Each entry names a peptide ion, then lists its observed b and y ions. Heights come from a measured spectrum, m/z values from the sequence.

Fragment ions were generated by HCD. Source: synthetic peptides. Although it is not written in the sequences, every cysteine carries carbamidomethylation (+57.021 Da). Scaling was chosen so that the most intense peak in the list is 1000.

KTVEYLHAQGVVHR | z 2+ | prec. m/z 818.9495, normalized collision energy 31
175.119 -- 340 = y1
230.150 -- 130 = b2
312.178 -- 90 = y2
329.218 -- 100 = b3
411.246 -- 80 = y3
452.249 -- 150 = y8++
458.261 -- 130 = b4
508.791 -- 80 = y9++
567.336 -- 170 = y5
621.324 -- 90 = b5
654.844 -- 80 = y11++
695.395 -- 260 = y6
704.378 -- 360 = y12++
734.408 -- 150 = b6
754.902 -- 160 = y13++
766.432 -- 560 = y7
871.467 -- 170 = b7
903.491 -- 1000 = y8
942.504 -- 100 = b8
1016.575 -- 360 = y9
1179.638 -- 340 = y10
1308.681 -- 280 = y11
1407.749 -- 130 = y12
1462.780 -- 90 = b13

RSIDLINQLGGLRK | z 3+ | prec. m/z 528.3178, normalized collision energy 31
147.113 -- 10 = y1
265.674 -- 60 = y5++
293.171 -- 20 = b5++
303.214 -- 10 = y2
322.216 -- 50 = y6++
349.713 -- 70 = b6++
357.224 -- 10 = b3
386.245 -- 40 = y7++
406.735 -- 90 = b7++
443.267 -- 100 = y8++
470.764 -- 90 = b8++
472.251 -- 360 = b4
473.319 -- 70 = y4
499.809 -- 10 = y9++
527.306 -- 10 = b9++
530.341 -- 1000 = y5
585.336 -- 990 = b5
643.425 -- 400 = y6
698.420 -- 540 = b6
718.920 -- 20 = b13++
771.484 -- 140 = y7
812.462 -- 220 = b7
885.526 -- 190 = y8
940.521 -- 200 = b8

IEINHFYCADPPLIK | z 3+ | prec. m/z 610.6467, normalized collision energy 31
147.113 -- 40 = y1
243.134 -- 170 = b2
260.197 -- 40 = y2
284.197 -- 30 = y5++
470.334 -- 80 = y4
567.386 -- 1000 = y5
607.320 -- 40 = b5
680.840 -- 30 = y11++
682.413 -- 30 = y6
737.861 -- 20 = y12++
753.451 -- 30 = y7
754.388 -- 40 = b6
858.924 -- 40 = y14++
913.481 -- 40 = y8
917.452 -- 40 = b7
1076.544 -- 40 = y9
1223.613 -- 20 = y10
1263.546 -- 10 = b10